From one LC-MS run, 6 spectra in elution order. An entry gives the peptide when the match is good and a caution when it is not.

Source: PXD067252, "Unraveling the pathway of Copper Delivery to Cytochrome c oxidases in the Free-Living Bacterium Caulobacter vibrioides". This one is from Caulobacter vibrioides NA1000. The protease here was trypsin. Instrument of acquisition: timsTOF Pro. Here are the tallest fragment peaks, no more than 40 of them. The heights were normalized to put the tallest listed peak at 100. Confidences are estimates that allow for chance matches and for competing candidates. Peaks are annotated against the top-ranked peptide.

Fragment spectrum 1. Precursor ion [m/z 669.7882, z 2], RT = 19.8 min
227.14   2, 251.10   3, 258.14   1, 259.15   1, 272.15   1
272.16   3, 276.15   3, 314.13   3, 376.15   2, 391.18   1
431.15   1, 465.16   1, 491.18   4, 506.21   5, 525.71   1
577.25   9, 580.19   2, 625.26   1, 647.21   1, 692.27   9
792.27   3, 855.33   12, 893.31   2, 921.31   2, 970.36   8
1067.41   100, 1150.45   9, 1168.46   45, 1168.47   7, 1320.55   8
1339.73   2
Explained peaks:
276.15  y2 +EK
391.18  y3 +D
506.21  y4 +D
577.25  y5 +A
692.27  y6 +D
855.33  y7 +Y
970.36  y8 +D
1067.41  y9 +P
1168.46  y10 +T
272.16  b3 +AVT
258.14  y2-H2O
1150.45  y10-H2O
625.26  y11-H2O^2
314.13  TPD internal
376.15  PDY internal
491.18  PDYD internal
Peptide candidates:
- AVTPDYDADDEK	0.99
Chemical formula: C56H83N13O25
Bonds covered: 9 of 11
Organism: Caulobacter vibrioides
Measured neutral mass: 1337.562 Da

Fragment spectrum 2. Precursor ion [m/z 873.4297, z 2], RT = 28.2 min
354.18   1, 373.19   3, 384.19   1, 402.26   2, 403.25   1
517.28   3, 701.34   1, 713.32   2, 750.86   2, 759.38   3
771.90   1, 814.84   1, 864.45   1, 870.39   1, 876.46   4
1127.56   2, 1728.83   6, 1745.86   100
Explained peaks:
402.26  y3 +ARR
517.28  y4 +D
384.19  b5
1127.56  y10-NH3
701.34  y13-H2O^2
713.32  b8-H2O
1745.86  parent
Peptide candidates:
- ASAPGFAEQAAIDDARR	0.60
- anything else	0.40
Measured neutral mass: 1744.845 Da

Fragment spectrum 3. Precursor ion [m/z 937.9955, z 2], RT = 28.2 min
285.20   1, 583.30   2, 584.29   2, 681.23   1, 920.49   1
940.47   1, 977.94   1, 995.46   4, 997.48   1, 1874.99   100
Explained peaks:
583.30  y5
285.20  b2 +KR
1874.99  parent
Peptide candidates:
- KRPYYSIVVADSHSPR	0.60
- anything else	0.40
Measured neutral mass: 1873.976 Da

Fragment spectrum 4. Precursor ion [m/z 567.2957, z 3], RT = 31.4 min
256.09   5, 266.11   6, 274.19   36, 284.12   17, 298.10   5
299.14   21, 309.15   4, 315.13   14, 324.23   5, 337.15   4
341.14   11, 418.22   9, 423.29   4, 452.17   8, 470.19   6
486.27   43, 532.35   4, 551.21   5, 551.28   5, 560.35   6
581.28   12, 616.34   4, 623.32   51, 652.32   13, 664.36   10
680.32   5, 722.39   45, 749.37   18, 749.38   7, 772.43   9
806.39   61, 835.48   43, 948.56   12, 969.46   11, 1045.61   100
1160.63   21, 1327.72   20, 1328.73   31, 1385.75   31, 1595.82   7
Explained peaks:
274.19  y2 +VR
486.27  y4 +PD
623.32  y5 +H
722.39  y6 +V
835.48  y7 +I
948.56  y8 +I
1045.61  y9 +P
1160.63  y10 +D
616.34  y11^2 +A
1328.73  y12 +P
1385.75  y13 +G
315.13  b3 +NAE
298.10  b3-NH3
452.17  b5-NH3
266.11  EGP-H2O internal
284.12  EGP internal
324.23  PII internal
341.14  GPAD internal
423.29  PIIV internal
560.35  PIIVH internal
Peptide candidates:
- NAEGPADPIIVHPDVR	0.99
Chemical formula: C74H118N22O24
Bonds covered: 11 of 15
Organism: Caulobacter vibrioides
Measured neutral mass: 1698.865 Da

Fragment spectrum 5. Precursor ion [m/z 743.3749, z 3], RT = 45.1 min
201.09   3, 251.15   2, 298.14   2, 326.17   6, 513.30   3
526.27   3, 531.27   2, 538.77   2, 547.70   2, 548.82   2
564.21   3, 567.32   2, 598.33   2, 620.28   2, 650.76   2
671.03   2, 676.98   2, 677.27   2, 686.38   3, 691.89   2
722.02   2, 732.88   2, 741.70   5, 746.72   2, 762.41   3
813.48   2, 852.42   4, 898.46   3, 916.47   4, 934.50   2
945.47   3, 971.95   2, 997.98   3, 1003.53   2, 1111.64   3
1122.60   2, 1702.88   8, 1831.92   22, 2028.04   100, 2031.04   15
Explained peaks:
513.30  y9^2
548.82  y10^2 +A
1702.88  y15
1831.92  y16 +E
916.47  y16^2
2028.04  y18 +PV
201.09  b2 +AE
298.14  b3 +P
326.17  EPV internal
Peptide candidates:
- AEPVEFGEWSAPLHISFGVR	0.90
Chemical formula: C104H150N26O29
Bonds covered: 6 of 19
Organism: Caulobacter vibrioides
Measured neutral mass: 2227.103 Da

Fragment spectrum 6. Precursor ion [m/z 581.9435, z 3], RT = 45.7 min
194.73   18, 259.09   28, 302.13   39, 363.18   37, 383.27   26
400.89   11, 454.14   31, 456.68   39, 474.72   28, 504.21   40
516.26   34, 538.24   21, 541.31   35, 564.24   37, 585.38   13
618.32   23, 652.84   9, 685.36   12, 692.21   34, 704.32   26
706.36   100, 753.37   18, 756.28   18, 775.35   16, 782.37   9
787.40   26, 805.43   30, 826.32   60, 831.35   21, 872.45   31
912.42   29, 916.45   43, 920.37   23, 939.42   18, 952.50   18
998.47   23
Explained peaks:
363.18  y3 +MGR
706.36  y6 +ETL
805.43  y7 +V
826.32  b7
939.42  b8 +L
787.40  y7-H2O
564.24  b5-H2O
Peptide candidates:
- HEESVEDLVETLMGR	0.90
Chemical formula: C72H118N20O28S
Bonds covered: 4 of 14
Organism: Caulobacter vibrioides
Measured neutral mass: 1742.809 Da